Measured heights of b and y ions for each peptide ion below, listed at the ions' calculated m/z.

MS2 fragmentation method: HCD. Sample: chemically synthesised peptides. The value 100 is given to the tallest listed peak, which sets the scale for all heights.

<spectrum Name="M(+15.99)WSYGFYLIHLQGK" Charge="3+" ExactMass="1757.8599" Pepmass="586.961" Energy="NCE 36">
<Mz>147.113 204.134 291.672 332.193 334.122 348.214 404.756 421.154 445.277 486.287 582.336 584.217 641.239 695.420 788.307 808.504 971.567 1118.636 1175.657</Mz>
<relInt>21 41 23 36 30 4 3 5 56 12 100 4 4 61 4 44 33 5 15</relInt>
<assignment>"y1" "y2" "y5(2+)" "y3" "b2" "y6(2+)" "y7(2+)" "b3" "y4" "y8(2+)" "y5" "b4" "b5" "y6" "b6" "y7" "y8" "y9" "y10"</assignment>
</spectrum>

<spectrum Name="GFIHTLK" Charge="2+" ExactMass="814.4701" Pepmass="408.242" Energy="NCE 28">
<Mz>147.113 205.097 249.655 260.197 306.197 318.181 361.245 379.732 455.240 498.303 556.288 611.388</Mz>
<relInt>52 34 8 12 49 3 36 31 12 88 22 100</relInt>
<assignment>"y1" "b2" "y4(2+)" "y2" "y5(2+)" "b3" "y3" "y6(2+)" "b4" "y4" "b5" "y5"</assignment>
</spectrum>

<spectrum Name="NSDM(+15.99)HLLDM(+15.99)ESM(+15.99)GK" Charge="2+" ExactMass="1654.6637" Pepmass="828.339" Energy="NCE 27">
<Mz>147.113 202.082 204.134 317.109 351.170 438.202 464.145 567.244 596.770 601.203 609.742 653.258 670.288 714.280 714.288 726.776 727.802 771.318 827.372 829.307 942.391 942.399 1055.475 1089.434 1192.534 1218.477 1305.509 1339.569 1452.544 1509.565</Mz>
<relInt>9 13 31 11 17 31 20 13 16 41 2 3 55 97 97 2 32 26 41 51 100 100 34 8 26 16 7 4 4 3</relInt>
<assignment>"y1" "b2" "y2" "b3" "y3" "y4" "b4" "y5" "y10(2+)" "b5" "b10(2+)" "b11(2+)" "y11(2+)" "y6" "b6" "b12(2+)" "y12(2+)" "y13(2+)" "b7" "y7" "y8" "b8" "y9" "b9" "y10" "b10" "b11" "y11" "b12" "b13"</assignment>
</spectrum>

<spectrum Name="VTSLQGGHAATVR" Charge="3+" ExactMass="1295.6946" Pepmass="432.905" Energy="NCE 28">
<Mz>175.119 201.123 274.187 327.688 356.198 375.235 384.709 426.222 446.272 448.738 505.281 517.309 548.797 599.320 654.368 711.390 768.411 896.470</Mz>
<relInt>8 30 1 4 2 4 16 2 8 25 24 13 100 65 7 7 35 16</relInt>
<assignment>"y1" "b2" "y2" "y6(2+)" "y7(2+)" "y3" "y8(2+)" "b9(2+)" "y4" "y9(2+)" "y10(2+)" "y5" "y11(2+)" "y12(2+)" "y6" "y7" "y8" "y9"</assignment>
</spectrum>

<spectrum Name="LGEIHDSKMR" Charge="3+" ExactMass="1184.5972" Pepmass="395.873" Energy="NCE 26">
<Mz>171.113 175.119 261.147 300.155 306.159 333.166 387.190 434.254 443.732 508.253 521.286 536.764 636.313 665.325 773.372 886.456</Mz>
<relInt>3 4 4 2 3 2 25 1 14 9 8 100 15 2 10 2</relInt>
<assignment>"b2" "y1" "y4(2+)" "b3" "y2" "b6(2+)" "y6(2+)" "y3" "y7(2+)" "y8(2+)" "y4" "y9(2+)" "y5" "b6" "y6" "y7"</assignment>
</spectrum>

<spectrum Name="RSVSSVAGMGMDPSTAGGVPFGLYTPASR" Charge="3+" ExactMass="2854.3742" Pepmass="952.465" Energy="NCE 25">
<Mz>175.119 430.241 531.289 554.793 589.768 604.327 616.341 638.295 661.349 687.378 694.352 732.334 744.400 747.391 767.853 796.364 824.875 839.433 864.457 874.409 875.440 932.462 1011.526 1063.502 1108.579 1178.529 1207.647 1264.668 1321.690 1362.614 1392.727 1648.742 1747.810</Mz>
<relInt>2 13 10 59 3 3 6 2 2 8 13 2 4 1 3 7 20 7 13 16 13 3 6 6 100 24 3 5 11 3 4 2 12</relInt>
<assignment>"y1" "y4" "y5" "y10(2+)" "b12(2+)" "y11(2+)" "b6" "b13(2+)" "y13(2+)" "b7" "y6" "b15(2+)" "b8" "y15(2+)" "b16(2+)" "b17(2+)" "b18(2+)" "y17(2+)" "y8" "b19(2+)" "b9" "b10" "y9" "b11" "y10" "b12" "y11" "y12" "y13" "b14" "y14" "b18" "b19"</assignment>
</spectrum>

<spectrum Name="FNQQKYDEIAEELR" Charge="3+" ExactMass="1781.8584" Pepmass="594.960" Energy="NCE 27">
<Mz>175.119 262.119 288.203 309.166 365.708 390.177 417.246 430.230 462.714 518.236 527.235 546.288 583.777 617.325 633.322 646.331 697.352 730.409 761.381 809.394 818.402 859.452 924.421 974.479 1053.464 1137.542 1166.548 1265.637</Mz>
<relInt>6 15 7 8 4 4 16 1 7 7 15 43 6 100 6 2 5 18 10 4 15 7 5 6 27 5 2 1</relInt>
<assignment>"y1" "b2" "y2" "y5(2+)" "y6(2+)" "b3" "y3" "y7(2+)" "b7(2+)" "b4" "b8(2+)" "y4" "b9(2+)" "y5" "y10(2+)" "b5" "y11(2+)" "y6" "y12(2+)" "b6" "y13(2+)" "y7" "b7" "y8" "b8" "y9" "b9" "y10"</assignment>
</spectrum>

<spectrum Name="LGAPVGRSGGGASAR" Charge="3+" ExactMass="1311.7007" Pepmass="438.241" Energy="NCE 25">
<Mz>171.113 175.119 242.150 246.156 333.188 339.203 404.225 409.715 438.226 461.247 487.760 518.268 536.286 571.805 575.290 600.316 662.322 795.447</Mz>
<relInt>21 1 7 1 1 1 1 1 17 1 18 1 100 16 1 65 1 1</relInt>
<assignment>"b2" "y1" "b3" "y2" "y3" "b4" "y4" "y9(2+)" "y10(2+)" "y5" "y11(2+)" "y6" "y12(2+)" "y13(2+)" "y7" "y14(2+)" "y8" "b9"</assignment>
</spectrum>

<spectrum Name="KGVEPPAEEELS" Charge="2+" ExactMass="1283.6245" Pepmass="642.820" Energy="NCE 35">
<Mz>106.050 186.124 219.134 285.192 304.674 340.192 348.177 404.714 414.235 469.235 477.219 511.287 533.756 608.340 679.377 774.352 808.420 871.404 937.463 1066.505 1156.537 1179.589</Mz>
<relInt>17 3 35 7 6 5 2 10 51 9 3 17 3 4 41 3 57 13 59 100 5 2</relInt>
<assignment>"y1" "b2" "y2" "b3" "b6(2+)" "b7(2+)" "y3" "b8(2+)" "b4" "b9(2+)" "y4" "b5" "b10(2+)" "b6" "b7" "y7" "b8" "y8" "b9" "b10" "y11" "b11"</assignment>
</spectrum>